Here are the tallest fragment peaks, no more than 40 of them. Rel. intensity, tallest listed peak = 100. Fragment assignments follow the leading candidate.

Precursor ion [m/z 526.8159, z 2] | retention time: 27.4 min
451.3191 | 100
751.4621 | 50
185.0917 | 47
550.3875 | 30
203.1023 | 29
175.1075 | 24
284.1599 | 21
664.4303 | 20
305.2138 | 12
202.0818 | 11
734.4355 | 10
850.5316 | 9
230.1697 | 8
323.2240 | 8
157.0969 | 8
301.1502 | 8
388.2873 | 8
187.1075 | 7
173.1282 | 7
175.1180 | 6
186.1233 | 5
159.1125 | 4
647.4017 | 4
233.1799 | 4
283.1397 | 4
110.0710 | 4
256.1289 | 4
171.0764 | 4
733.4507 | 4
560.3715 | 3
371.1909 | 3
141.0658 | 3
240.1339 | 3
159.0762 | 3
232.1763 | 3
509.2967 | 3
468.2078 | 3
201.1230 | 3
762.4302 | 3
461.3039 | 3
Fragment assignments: 451.3191 is y1; 550.3875 is y2; 664.4303 is y3; 751.4621 is y4; 850.5316 is y5; 203.1023 is b2; 647.4017 is y3-NH3; 733.4507 is y4-H2O; 734.4355 is y4-NH3; 185.0917 is b2-H2O; 284.1599 is b3-H2O; 371.1909 is b4-H2O; 175.1075 is a2; 159.1125 is internal VS-CO; 173.1282 is internal TV-CO; 187.1075 is internal VS; 201.1230 is internal TV; 202.0818 is internal SN; 283.1397 is internal VSN-H2O; 301.1502 is internal VSN; 305.2138 is whole tag
Best candidate: TTVSNVK[+304.2071]
Reliability: 99%
Next best: none close
Mods: a TMTpro tag on K7
Calculated monoisotopic mass: 1051.6198 Da
Mass error: -2.4 ppm
Share of listed intensity explained: 83%
Bonds covered: 5 of 6
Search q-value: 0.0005
Protein match: Glutathione peroxidase 3 (GPX3, P22352)
Precursor neutral mass: 1051.617 Da

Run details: The sample under study is from Homo sapiens. Proteins were cut into peptides with trypsin. The instrument was Orbitrap Exploris 480, and the fragmentation method was HCD.